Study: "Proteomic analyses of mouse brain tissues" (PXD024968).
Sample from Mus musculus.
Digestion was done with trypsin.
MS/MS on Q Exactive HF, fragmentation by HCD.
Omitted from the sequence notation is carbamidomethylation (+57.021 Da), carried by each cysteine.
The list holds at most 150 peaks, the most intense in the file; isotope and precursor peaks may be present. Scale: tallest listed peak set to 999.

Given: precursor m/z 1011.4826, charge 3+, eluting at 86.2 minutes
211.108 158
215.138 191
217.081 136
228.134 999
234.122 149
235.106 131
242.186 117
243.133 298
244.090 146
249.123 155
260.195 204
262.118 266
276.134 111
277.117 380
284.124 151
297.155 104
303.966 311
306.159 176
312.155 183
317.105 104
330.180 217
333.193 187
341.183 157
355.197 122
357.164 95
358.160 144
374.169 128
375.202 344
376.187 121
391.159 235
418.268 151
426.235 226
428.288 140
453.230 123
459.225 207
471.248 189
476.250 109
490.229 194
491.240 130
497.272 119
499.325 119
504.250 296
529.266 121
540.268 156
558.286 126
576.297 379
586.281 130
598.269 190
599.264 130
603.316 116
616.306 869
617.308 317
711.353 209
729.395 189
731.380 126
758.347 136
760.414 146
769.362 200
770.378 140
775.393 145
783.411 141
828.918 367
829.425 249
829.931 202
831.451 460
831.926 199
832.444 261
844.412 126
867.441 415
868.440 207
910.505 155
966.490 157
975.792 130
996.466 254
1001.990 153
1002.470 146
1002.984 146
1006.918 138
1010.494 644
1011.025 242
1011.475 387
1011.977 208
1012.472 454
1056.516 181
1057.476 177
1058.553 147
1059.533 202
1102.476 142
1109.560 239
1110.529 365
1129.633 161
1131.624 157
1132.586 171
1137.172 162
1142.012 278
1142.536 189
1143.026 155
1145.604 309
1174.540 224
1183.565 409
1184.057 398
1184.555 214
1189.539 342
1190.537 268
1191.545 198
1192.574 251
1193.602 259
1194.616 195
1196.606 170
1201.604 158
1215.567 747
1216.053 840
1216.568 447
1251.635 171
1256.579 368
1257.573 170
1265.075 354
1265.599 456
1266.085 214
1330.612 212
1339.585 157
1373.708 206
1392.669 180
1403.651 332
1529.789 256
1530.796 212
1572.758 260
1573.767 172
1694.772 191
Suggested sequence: INFEVFTDTTYESTKM(ox)IEGVLYEMR, probability 99%
Modifications: oxidation on M16
Formula: C135H206N30O45S2
Theoretical neutral mass: 3031.4195 Da
Error: +2.1 ppm
Explained intensity: 27%
Bonds covered: 13 of 24
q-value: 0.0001
Protein: Myosin-binding protein C, fast-type (Mybpc2, Q5XKE0)
Protein positions: 683-707
Organism: Mus musculus
Observed mass: 3031.426 Da
Residues whose order the peaks leave open: I1-N2, T7-E12, S13-K15, G19-V20, Y22-E23, M24-R25
Interpreted peaks: [(228.134, "b2"), (1215.567, "y20^2"), (867.441, "y7"), (1183.565, "y20-64^2"), (1184.057, "y20-64^2+i"), (1011.475, "prec^3"), (1256.579, "y10"), (1265.075, "y21^2"), (375.202, "b3"), (504.250, "b4"), (1142.012, "y19^2"), (1572.758, "y13"), (996.466, "y8"), (1109.560, "y9"), (391.159, "internal-NFE"), (1184.555, "y20-64^2+2i"), (711.353, "y5"), (868.440, "y7+i"), (490.229, "y8-17^2"), (598.269, "y4"), (306.159, "y2"), (1573.767, "y13+i"), (1257.573, "y10+i"), (211.108, "b2-17"), (586.281, "b5-17"), (376.187, "internal-FEV"), (603.316, "b5"), (476.250, "a4")]